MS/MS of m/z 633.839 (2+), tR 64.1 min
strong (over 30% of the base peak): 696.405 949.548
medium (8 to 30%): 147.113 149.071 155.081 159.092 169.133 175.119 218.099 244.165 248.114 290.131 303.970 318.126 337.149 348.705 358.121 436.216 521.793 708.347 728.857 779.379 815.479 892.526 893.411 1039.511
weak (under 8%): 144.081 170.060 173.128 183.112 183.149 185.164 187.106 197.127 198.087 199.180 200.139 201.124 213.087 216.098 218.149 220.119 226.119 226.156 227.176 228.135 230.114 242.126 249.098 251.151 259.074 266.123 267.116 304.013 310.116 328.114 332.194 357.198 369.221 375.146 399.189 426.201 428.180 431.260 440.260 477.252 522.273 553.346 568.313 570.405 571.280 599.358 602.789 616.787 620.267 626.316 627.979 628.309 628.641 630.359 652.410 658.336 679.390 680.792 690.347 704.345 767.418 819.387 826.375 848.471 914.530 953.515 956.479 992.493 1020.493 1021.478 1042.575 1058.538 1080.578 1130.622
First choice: WMGPVPPAVNAK
Confidence: secure
Modified residues: none
Chemical formula: C59H91N15O14S
Theoretical neutral mass: 1265.6591 Da
Share of listed intensity explained: 34%
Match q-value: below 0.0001
Protein match: Glutathione S-transferase kappa (GSTK1, A0AAA9TW47)
Organism: Bos taurus
Stretches of unproven order: P4-V5, P7-A8
Fragment ions: 147.113 = y1 | 159.092 = Imm-W | 200.139 = y2-H2O | 201.124 = y2-NH3 | 218.149 = y2 | 290.131 = a2 | 318.126 = b2 | 332.194 = y3 | 348.705 = y7++ | 375.146 = b3 | 431.260 = y4 | 599.358 = y6 | 696.405 = y7 | 892.526 = y9 | 949.548 = y10 | 1080.578 = y11

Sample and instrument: Species of origin: Bos taurus. Sample details: material: testes parenchyma. Protein cleavage by trypsin. How were the spectra acquired? On Q Exactive, using HCD.